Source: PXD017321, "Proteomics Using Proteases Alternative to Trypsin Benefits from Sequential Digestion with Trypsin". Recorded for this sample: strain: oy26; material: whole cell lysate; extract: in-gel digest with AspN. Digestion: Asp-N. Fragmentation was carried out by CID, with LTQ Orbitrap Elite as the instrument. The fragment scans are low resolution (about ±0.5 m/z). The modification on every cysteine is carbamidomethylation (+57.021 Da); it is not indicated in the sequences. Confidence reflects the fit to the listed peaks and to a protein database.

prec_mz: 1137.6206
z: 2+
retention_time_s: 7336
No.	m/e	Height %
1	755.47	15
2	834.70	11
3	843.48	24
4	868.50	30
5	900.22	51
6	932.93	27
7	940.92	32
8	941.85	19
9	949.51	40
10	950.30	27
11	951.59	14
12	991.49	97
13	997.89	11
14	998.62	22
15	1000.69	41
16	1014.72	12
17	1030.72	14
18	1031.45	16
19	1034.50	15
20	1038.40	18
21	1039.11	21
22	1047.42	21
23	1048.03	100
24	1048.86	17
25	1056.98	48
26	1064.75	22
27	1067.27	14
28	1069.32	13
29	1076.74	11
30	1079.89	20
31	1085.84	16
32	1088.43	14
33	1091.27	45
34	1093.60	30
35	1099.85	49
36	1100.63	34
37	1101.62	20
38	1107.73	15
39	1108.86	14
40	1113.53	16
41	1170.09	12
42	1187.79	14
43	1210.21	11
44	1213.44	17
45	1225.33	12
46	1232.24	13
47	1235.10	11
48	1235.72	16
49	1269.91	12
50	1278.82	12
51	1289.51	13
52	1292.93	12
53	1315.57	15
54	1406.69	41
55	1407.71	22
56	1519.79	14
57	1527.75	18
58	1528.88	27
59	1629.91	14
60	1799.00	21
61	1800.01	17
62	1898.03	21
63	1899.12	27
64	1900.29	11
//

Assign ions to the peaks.
1406.69 y13+, 1519.79 y14+, 755.47 b7+, 868.50 b8+, 1235.72 b11+, 1527.75 b13+, 843.48 b15++, 1799.00 b16+, 900.22 b16++, 1898.03 b17+, 949.51 b17++, 1407.71 y13+ M+1, 1800.01 b16+ M+1, 1899.12 b17+ M+1

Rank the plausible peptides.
{"DLIATQLLPNREYTGLVTISG": "high"}

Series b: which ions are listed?
b7, b8, b11, b13, b15, b16 and b17.

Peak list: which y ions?
y13 and y14.